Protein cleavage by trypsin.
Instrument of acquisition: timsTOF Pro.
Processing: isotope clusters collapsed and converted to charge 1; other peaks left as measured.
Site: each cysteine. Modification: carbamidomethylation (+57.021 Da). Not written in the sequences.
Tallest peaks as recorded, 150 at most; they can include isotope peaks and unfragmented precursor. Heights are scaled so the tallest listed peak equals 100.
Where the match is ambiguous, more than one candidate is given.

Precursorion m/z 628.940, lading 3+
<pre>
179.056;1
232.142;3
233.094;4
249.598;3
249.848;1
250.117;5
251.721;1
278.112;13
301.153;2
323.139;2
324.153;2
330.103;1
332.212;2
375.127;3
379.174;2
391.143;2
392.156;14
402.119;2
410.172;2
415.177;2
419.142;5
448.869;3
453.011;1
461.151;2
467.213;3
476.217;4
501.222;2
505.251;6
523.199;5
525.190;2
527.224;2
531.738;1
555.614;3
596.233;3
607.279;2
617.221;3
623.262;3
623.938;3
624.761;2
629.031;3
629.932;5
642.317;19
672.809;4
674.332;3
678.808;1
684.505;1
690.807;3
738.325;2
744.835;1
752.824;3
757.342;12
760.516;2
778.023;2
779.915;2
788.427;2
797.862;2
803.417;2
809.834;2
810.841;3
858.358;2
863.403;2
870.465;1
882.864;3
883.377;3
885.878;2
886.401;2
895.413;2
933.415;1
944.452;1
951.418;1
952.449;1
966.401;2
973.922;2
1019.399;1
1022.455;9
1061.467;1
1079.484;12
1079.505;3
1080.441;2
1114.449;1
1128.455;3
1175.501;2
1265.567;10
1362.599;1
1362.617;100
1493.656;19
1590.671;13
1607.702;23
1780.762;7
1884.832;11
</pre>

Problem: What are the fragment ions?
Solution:
mz,ion
232.142,y2
250.117,a2
278.112,b2
375.127,b3-NH3
379.174,y6++
392.156,b3
476.217,y8++
505.251,y4
523.199,b4
531.738,y10-NH3++
623.262,parent-NH3+++
624.761,y11-NH3++
642.317,y5
757.342,y6
885.878,y15++
951.418,y8
1022.455,y9
1079.484,y10
1128.455,b10
1265.567,y11
1362.617,y12
1493.656,y13
1590.671,y14-NH3
1607.702,y14

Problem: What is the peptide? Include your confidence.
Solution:
- NYNMPWGAGHN[+0.9840]HCLGR (confidence 0.99)

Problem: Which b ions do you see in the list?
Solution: b2, b3, b4 and b10.